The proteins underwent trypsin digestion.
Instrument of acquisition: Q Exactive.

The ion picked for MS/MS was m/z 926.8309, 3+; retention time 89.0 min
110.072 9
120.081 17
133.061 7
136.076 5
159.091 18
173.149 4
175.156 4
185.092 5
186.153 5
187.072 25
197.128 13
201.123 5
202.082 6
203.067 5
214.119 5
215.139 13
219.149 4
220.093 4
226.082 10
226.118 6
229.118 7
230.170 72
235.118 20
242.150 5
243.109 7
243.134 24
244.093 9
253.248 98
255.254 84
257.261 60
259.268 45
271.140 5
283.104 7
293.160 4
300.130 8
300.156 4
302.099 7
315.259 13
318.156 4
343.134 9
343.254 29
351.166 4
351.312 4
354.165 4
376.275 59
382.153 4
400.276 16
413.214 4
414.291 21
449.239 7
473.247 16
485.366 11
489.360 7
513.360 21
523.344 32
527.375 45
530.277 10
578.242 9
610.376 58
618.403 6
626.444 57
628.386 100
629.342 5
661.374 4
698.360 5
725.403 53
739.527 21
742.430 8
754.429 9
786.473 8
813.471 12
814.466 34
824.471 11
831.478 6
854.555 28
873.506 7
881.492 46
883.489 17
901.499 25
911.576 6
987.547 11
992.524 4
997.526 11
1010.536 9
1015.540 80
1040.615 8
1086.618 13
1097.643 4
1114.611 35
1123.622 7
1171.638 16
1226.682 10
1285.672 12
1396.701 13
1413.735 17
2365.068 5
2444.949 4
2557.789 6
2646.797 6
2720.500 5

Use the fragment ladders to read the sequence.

A precursor at m/z 926.8309 with charge 3+ means a neutral mass of 2777.471 Da.

y-ion series, C-terminus onward, starting at 19.018 (water plus a proton):
y1 376.275: +357.257 = K(+229.16)
y2 523.344: +147.069 = F
y3 610.376: +87.032 = S
y4 725.403: +115.027 = D
y5 824.471: +99.068 = V
y6 881.492: +57.021 = G
y7 1010.536: +129.044 = E
y8 1123.622: +113.086 = L/I
MH+ exceeds the last y ion by 1654.86, corresponding to an unread stretch

b-ion ladder, read starting at the N-terminus, from a single proton (1.007):
b1 343.254: +342.247 = L/I with the terminal +229.16
b2 400.276: +57.022 = G
b3 513.360: +113.084 = L/I
b4 628.386: +115.026 = D
b5 814.466: +186.080 = W
b6 901.499: +87.033 = S
b7 1015.540: +114.041 = N
b8 1114.611: +99.071 = V
b9 1171.638: +57.027 = G
b10 1285.672: +114.034 = N
b11 1413.735: +128.063 = Q

The complement of y 1123.622 lies 242.13 from b 1413.735: perhaps E + L/I (order unknown)

Together the steps give (tmt)-LGLDWSNVGNQ[gap 242.13]LEGVDSFK(tmt), with each open stretch written as its mass. Any L could be I.

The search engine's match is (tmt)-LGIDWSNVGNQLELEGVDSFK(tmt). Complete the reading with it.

242.13: LE, 242.127 by calculation
Its calculated mass is 2777.464 Da, and the precursor gives 2777.471.

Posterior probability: 99%
Fragment assignments: Imm-F = 120.081 | Imm-W = 159.091 | internal EG = 187.072 | internal ID-CO = 201.123 | internal SN = 202.082 | internal DS = 203.067 | internal NV = 214.119 | internal LE-CO = 215.139 | internal ID = 229.118 | intact tag = 230.170 | internal QL = 242.150 | internal NQ = 243.109 | internal LE = 243.134 | internal NVG = 271.140 | internal GNQ = 300.130 | internal LEG = 300.156 | a1 = 315.259 | b1 = 343.254 | y1 = 376.275 | b2 = 400.276 | internal GNQL = 413.214 | a3 = 485.366 | b3 = 513.360 | y2 = 523.344 | y3 = 610.376 | b4 = 628.386 | y4 = 725.403 | a5 = 786.473 | b5 = 814.466 | y5 = 824.471 | a6 = 873.506 | y6 = 881.492 | b6-H2O = 883.489 | b6 = 901.499 | a7 = 987.547 | y7-H2O = 992.524 | b7-H2O = 997.526 | y7 = 1010.536 | b7 = 1015.540 | a8 = 1086.618 | b8 = 1114.611 | y8 = 1123.622 | b9 = 1171.638 | b10 = 1285.672 | b11-NH3 = 1396.701 | b11 = 1413.735